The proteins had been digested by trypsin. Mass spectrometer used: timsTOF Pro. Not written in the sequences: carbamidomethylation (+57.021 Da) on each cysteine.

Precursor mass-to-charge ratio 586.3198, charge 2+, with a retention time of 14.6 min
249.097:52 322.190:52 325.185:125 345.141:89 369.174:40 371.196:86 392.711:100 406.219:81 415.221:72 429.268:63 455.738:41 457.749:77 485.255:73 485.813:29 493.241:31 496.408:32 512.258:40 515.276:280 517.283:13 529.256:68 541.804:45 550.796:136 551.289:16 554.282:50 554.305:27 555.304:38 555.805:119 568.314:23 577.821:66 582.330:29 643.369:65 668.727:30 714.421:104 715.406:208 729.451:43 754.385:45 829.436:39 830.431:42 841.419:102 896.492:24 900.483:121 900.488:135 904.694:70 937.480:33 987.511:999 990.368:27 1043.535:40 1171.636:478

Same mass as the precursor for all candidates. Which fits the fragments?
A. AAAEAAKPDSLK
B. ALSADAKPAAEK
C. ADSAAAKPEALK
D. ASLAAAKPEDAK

B = ALSADAKPAAEK. Matches (b and y ions) = 2 for A, 11 for B, 3 for C and 4 for D.

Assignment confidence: confident
Assigned peaks: y6++ at 322.190, b4-H2O at 325.185, PAAE internal at 369.174, y8-H2O++ at 406.219, y8++ at 415.221, y10-H2O++ at 485.255, y5 at 515.276, b6 at 529.256, y11-H2O++ at 541.804, y11++ at 550.796, y6 at 643.369, y7 at 714.421, y8 at 829.436, b10 at 896.492, y9 at 900.483, y10 at 987.511